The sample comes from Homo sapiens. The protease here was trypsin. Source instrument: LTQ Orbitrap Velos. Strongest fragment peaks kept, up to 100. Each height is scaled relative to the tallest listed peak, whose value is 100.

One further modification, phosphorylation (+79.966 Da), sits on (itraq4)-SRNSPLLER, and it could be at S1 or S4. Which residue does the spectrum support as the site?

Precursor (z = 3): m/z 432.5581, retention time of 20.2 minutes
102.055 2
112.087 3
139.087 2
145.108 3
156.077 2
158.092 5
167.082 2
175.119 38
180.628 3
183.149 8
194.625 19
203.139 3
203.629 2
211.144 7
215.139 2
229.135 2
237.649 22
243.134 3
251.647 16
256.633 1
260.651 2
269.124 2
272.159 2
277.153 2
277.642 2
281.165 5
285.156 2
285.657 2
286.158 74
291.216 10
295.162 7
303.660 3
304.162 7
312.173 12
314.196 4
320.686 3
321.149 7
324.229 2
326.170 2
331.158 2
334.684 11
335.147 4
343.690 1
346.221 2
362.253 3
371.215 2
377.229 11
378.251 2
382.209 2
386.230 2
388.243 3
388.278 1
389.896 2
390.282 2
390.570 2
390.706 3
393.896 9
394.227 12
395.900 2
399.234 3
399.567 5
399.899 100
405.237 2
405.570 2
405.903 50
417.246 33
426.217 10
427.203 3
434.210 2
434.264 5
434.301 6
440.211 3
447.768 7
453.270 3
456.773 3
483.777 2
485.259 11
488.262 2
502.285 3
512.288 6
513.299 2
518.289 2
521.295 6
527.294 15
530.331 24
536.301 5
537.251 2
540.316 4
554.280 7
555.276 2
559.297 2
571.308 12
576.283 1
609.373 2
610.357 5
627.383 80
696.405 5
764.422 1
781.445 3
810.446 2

Modification at S4 explains b2^2 at 194.625, b3^2 at 251.647 and b2 at 388.243; modification at S1 does not. Assigned site S4: (itraq4)-SRNS(ph)PLLER.

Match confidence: 0.99
Marked peaks: 175.119 is y1, 304.162 is y2, 417.246 is y3, 530.331 is y4, 627.383 is y5, 314.196 is y5^2, 388.243 is b2, 194.625 is b2^2, 502.285 is b3, 251.647 is b3^2, 335.147 is b4^2, 440.211 is b6^2, 158.092 is y1-17, 399.234 is y3-18, 513.299 is y4-17, 609.373 is y5-18, 610.357 is y5-17, 696.405 is y6-98, 810.446 is y7-98, 483.777 is y8-98^2, 371.215 is b2-17, 485.259 is b3-17, 243.134 is b3-17^2, 571.308 is b4-98, 286.158 is b4-98^2, 334.684 is b5-98^2, 781.445 is b6-98, 447.768 is b7-98^2, 512.288 is b8-98^2, 399.899 is precursor-98^3, 183.149 is int. PL-28, 211.144 is int. PL, 324.229 is int. PLL, 453.270 is int. PLLE, 102.055 is E immonium, 112.087 is R-17 immonium, 145.108 is whole tag